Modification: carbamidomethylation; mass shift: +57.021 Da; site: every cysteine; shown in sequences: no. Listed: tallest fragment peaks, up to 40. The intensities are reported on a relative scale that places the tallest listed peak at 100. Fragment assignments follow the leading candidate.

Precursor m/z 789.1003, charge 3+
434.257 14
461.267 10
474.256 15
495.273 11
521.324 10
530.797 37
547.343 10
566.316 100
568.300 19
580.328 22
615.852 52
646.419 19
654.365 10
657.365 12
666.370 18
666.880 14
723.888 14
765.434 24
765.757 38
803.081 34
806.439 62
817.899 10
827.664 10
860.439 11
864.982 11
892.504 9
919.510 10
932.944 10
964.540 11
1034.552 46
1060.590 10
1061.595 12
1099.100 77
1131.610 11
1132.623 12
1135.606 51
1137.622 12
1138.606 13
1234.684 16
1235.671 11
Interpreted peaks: {"566.316": "b11(2+)", "1099.100": "y20(2+)", "806.439": "y7", "615.852": "b12(2+)", "1135.606": "y10", "1034.552": "y9", "530.797": "b10(2+)", "646.419": "y6", "568.300": "y10(2+)", "666.370": "b13(2+)", "1234.684": "y11", "474.256": "b9(2+)", "434.257": "y4", "723.888": "b14(2+)", "1138.606": "y21-H2O(2+)", "1132.623": "b11 13C", "657.365": "b13-H2O(2+)", "1061.595": "b10 13C", "1131.610": "b11", "860.439": "b16(2+)", "547.343": "y5", "1060.590": "b10", "521.324": "b5", "919.510": "y8"}
Top candidate: APPVRPQNSLAVTDICVIVTSK (99%)
Molecular formula: C103H177N29O32S
Calculated mass: 2364.2835 Da
Mass error: -1.9 ppm
Matched intensity: 72%
Cleavages seen: 12 of 21
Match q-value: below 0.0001
Protein's organism: Homo sapiens
Precursor neutral mass: 2364.279 Da
Order not shown by the fragments: A1-P2, P3-R5, P6-S9, V19-K22

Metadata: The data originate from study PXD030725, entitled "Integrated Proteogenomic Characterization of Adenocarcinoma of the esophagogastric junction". Organism of origin: Homo sapiens. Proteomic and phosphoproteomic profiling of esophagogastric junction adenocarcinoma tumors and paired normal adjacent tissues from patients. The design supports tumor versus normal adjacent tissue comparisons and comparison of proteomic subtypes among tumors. Experimental condition: material: esophagogastric junction tissue. The protease used was trypsin. MS instrument: autoflex.